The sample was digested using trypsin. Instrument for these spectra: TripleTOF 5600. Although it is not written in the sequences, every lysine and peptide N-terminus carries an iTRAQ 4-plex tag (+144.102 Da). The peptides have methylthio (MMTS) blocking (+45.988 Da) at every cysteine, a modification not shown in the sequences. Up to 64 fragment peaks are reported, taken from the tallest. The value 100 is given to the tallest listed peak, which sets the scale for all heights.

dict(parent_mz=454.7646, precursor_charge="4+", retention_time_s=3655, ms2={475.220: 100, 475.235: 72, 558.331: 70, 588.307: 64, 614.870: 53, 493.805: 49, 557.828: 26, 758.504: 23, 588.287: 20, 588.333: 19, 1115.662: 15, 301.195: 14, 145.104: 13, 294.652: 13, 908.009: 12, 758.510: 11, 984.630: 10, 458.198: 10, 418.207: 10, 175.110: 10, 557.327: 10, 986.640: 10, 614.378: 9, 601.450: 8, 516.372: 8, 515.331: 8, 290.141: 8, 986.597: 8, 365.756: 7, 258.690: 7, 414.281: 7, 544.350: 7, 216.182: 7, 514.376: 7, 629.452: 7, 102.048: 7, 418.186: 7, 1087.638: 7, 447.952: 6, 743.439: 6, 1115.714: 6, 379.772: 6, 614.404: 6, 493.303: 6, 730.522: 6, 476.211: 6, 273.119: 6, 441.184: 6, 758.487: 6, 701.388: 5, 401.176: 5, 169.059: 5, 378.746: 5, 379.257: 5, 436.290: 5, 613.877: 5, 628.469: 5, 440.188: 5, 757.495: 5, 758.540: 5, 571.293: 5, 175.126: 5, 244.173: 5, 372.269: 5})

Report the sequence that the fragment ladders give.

For precursor m/z 454.7646 and charge 4+: neutral mass 1815.029 Da.

y ladder, starting at 19.018 for water plus a proton, read from the C-terminus:
y2 290.141: +271.123 = a gap consistent with D + R
y3 418.207: +128.066 = Q
y4 475.220: +57.013 = G
y5 588.307: +113.087 = L/I
y6 701.388: +113.081 = L/I
Final y -> MH+: 1114.65 = a stretch of undetermined residues

b ladder from the N-terminus, baseline proton = 1.007:
b1 244.173: +243.166 = V with the terminal +144.10
b2 516.372: +272.199 = K(+144.10)
b3 629.452: +113.080 = L/I
b4 758.504: +129.052 = E
b6 986.597: +228.093 = a gap consistent with D + L/I, or E + V, or M + P, or N + N

Across the two ladders, b 986.597 to the complement of y 701.388: 129.06 = E

Combined: VKLE[228.093]ELLGQ[271.123]. These steps give only the mass of each gap. L = Leu or Ile.

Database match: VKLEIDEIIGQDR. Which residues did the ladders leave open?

ID accounts for the 228.093 gap (calc. 228.111).
DR accounts for the 271.123 gap (calc. 271.128).
Its calculated mass is 1815.035 Da, and the precursor gives 1815.029.

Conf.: 0.99
Ion assignments:
216.182	a1
244.173	b1
258.690	b2(2+)
273.119	y2-NH3
290.141	y2
294.652	y5(2+)
401.176	y3-NH3
418.207	y3
436.290	b5(2+)
458.198	y4-NH3
475.220	y4
493.805	b6(2+)
516.372	b2
558.331	b7(2+)
571.293	y5-NH3
588.307	y5
601.450	a3
614.870	b8(2+)
629.452	b3
701.388	y6
758.504	b4
986.597	b6
1115.662	b7